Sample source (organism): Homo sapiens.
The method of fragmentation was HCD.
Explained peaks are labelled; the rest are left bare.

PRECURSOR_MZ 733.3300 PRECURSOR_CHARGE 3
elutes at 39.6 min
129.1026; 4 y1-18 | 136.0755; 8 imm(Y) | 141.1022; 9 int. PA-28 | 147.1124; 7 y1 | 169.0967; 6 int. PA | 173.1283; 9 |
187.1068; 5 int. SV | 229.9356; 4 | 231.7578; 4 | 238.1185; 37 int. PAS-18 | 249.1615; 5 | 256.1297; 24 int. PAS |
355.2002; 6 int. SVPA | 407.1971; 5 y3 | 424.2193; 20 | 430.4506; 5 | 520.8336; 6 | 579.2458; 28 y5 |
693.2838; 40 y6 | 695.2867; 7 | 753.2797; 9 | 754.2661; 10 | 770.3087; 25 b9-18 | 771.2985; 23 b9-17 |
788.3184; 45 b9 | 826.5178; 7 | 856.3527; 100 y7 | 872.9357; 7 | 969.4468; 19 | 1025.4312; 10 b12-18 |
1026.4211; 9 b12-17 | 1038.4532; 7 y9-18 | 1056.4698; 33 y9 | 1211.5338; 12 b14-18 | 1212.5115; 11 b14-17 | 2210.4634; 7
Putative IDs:
#1 SNNGN[Deamidated]GGSVPASVSIYNGDMEK (40%)
#2 SNN[Deamidated]GNGGSVPASVSIYNGDMEK (35%)
#3 SN[Deamidated]NGNGGSVPASVSIYNGDMEK (10%)
Organism: Homo sapiens